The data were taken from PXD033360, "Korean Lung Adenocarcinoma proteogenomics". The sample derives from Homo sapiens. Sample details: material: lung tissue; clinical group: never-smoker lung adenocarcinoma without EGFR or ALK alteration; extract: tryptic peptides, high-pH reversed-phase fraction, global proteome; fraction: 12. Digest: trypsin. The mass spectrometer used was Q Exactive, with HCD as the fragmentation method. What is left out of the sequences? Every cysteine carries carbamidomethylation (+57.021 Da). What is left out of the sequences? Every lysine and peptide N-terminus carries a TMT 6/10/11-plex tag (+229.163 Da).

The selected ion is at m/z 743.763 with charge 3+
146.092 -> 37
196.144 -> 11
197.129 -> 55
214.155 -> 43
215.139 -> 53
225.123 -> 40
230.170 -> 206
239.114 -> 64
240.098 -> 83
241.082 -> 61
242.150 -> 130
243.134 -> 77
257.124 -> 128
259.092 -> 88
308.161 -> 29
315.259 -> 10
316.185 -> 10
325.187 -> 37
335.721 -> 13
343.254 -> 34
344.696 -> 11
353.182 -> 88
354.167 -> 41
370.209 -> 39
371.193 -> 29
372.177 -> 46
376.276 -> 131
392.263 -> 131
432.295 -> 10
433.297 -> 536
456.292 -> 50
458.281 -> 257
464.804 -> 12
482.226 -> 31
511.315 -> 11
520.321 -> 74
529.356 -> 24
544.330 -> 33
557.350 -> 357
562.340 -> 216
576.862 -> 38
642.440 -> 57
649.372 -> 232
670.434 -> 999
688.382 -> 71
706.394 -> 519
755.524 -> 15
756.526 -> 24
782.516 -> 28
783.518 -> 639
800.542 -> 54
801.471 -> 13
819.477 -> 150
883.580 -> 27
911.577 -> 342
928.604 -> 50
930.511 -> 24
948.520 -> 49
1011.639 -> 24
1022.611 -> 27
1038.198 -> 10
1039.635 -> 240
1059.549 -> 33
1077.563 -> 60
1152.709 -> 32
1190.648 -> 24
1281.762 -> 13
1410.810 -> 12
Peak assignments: {"y1 +K": 376.28, "y2 +G": 433.30, "y3 +E": 562.34, "y4 +S": 649.37, "y4^2+": 325.19, "y5 +G": 706.39, "y6 +L": 819.48, "y7 +E": 948.52, "y8 +E": 1077.56, "y9 +I": 1190.65, "b1 +I": 343.25, "b2 +D": 458.28, "b3 +V": 557.35, "b4 +L": 670.43, "b5 +L": 783.52, "b6 +Q": 911.58, "b7 +Q": 1039.64, "b8 +I": 1152.71, "b9 +E": 1281.76, "b10 +E": 1410.81, "y3-18": 544.33, "y4-18^2+": 316.19, "y5-18": 688.38, "y5-18^2+": 344.70, "y6-18": 801.47, "y7-18": 930.51, "y8-18": 1059.55, "b7-17": 1022.61, "a1": 315.26, "a3": 529.36, "a4": 642.44, "a5": 755.52, "a6": 883.58, "a7": 1011.64, "internal-LQ-28": 214.16, "internal-IE-28": 215.14, "internal-IE-18": 225.12, "internal-EE-18": 241.08, "internal-LQ": 242.15, "internal-IE": 243.13, "internal-QQ": 257.12, "internal-EE": 259.09, "internal-QIE-18": 353.18, "internal-IEE-18": 354.17, "internal-LQQ": 370.21, "internal-QIE": 371.19, "internal-IEE": 372.18, "intact tag": 230.17}
Match: IDVLLQQIEELGSEGK (confidence 0.99)
Modifications: only the fixed ones; Chemical formula: C93[13C]8H171N21[15N]2O32; Theoretical neutral mass: 2228.2670 Da; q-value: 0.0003; Protein match: Luc7-like protein 3 (LUC7L3, O95232); Order not fixed by the main ion series: none